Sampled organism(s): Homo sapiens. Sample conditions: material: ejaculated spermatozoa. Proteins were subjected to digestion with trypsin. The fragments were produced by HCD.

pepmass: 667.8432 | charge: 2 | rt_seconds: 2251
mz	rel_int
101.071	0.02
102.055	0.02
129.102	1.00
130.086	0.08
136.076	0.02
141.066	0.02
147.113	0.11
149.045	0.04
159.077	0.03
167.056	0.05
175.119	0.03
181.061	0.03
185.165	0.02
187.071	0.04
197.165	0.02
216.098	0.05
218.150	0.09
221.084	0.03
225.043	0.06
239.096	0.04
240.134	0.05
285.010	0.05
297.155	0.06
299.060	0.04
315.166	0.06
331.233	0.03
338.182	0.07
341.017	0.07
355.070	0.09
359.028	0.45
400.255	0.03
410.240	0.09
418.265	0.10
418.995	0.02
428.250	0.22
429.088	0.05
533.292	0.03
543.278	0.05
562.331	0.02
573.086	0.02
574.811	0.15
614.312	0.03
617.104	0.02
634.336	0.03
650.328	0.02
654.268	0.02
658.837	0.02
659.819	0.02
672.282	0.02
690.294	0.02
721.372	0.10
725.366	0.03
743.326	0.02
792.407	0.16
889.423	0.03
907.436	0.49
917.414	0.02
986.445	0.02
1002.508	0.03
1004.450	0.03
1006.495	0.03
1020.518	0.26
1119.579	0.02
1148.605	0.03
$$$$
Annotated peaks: 102.055 -> imm(E) | 129.102 -> y1-H2O | 130.086 -> y1-NH3 | 147.113 -> y1 | 159.077 -> a2 | 187.071 -> b2 | 218.150 -> y2 | 297.155 -> b3-H2O | 315.166 -> b3 | 331.233 -> y3 | 400.255 -> y4-H2O | 410.240 -> b4-H2O | 418.265 -> y4 | 428.250 -> b4 | 533.292 -> y5 | 543.278 -> b5 | 574.811 -> y11 2+ | 614.312 -> b6 | 634.336 -> y6 | 658.837 -> precursor-H2O 2+ | 721.372 -> y7 | 792.407 -> y8 | 889.423 -> y9-H2O | 907.436 -> y9 | 917.414 -> b9 | 986.445 -> b10-H2O | 1002.508 -> y10-H2O | 1004.450 -> b10 | 1020.518 -> y10 | 1148.605 -> y11
Leading candidate: GEKIN[+0.9840]ASTDSLAK
Chance of being right: 99%
Close rivals: none in contention
PTMs: deamidation on N5 | Chemical formula: C55H95N15O23 | Matched intensity: 69% | Protein: A-kinase anchor protein 4 (AKAP4, Q5JQC9) | Position in protein: 530-542 | Organism: Homo sapiens | Precursor neutral mass: 1333.672 Da